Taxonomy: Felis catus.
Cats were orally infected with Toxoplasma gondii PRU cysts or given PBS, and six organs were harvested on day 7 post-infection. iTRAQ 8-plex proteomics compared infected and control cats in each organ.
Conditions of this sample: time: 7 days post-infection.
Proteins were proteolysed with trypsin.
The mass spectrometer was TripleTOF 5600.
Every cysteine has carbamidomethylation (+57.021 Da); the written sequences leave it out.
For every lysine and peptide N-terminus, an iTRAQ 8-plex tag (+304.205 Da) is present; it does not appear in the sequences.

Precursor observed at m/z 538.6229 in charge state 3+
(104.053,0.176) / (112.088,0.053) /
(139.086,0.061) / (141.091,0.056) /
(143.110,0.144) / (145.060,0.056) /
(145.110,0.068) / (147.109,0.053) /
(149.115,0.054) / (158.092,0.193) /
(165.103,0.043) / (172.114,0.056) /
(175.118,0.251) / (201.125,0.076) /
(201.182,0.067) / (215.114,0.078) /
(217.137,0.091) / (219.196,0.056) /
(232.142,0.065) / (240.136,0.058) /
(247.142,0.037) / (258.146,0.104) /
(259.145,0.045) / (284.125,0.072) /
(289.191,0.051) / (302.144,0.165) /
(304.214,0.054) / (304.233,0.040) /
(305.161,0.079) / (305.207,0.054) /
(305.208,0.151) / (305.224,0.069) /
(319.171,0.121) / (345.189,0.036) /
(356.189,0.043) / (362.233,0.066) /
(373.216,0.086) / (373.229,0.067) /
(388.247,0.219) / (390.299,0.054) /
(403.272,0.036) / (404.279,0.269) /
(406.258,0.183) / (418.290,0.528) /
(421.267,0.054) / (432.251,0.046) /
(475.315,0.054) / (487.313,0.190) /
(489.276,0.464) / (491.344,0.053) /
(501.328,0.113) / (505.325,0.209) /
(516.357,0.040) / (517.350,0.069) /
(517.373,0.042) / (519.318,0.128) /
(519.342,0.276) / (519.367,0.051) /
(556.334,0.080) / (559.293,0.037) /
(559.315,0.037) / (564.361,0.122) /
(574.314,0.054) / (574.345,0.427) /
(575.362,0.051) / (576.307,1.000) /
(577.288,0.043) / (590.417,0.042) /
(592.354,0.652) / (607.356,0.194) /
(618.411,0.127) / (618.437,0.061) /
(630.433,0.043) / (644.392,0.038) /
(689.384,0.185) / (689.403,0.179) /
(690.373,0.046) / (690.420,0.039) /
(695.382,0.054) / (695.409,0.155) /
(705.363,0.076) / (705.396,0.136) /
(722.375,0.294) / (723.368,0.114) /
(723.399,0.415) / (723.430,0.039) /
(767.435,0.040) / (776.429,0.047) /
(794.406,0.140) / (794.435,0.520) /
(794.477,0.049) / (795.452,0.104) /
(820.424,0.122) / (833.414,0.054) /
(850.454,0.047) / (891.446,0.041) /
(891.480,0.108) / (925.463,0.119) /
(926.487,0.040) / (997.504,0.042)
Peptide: LSSMAMISGLSGR (near certain, 99%)
Chemical formula: C60[13C]7H120N19[15N]O21S2
Intensity explained: 53%
Cleavages seen: 12 of 12
Protein: Myosin light chain kinase, smooth muscle (MYLK, A0ABI7XV90)
Position in protein: 1910-1922
Taxon: Felis catus
Measured neutral mass: 1612.847 Da
Annotation: 104.053 imm. M; 145.060 SG internal; 158.092 y1-NH3; 175.118 y1; 215.114 y2-NH3; 232.142 y2; 258.146 ISG internal; 302.144 y3-NH3; 319.171 y3; 390.299 a1; 418.290 b1; 432.251 y4; 487.313 b2-H2O; 489.276 y5; 505.325 b2; 559.293 y6-NH3; 564.361 a3; 574.345 b3-H2O; 576.307 y6; 592.354 b3; 689.403 y7; 705.396 b4-H2O; 723.399 b4; 776.429 b5-H2O; 794.435 b5; 820.424 y8; 891.480 y9; 925.463 b6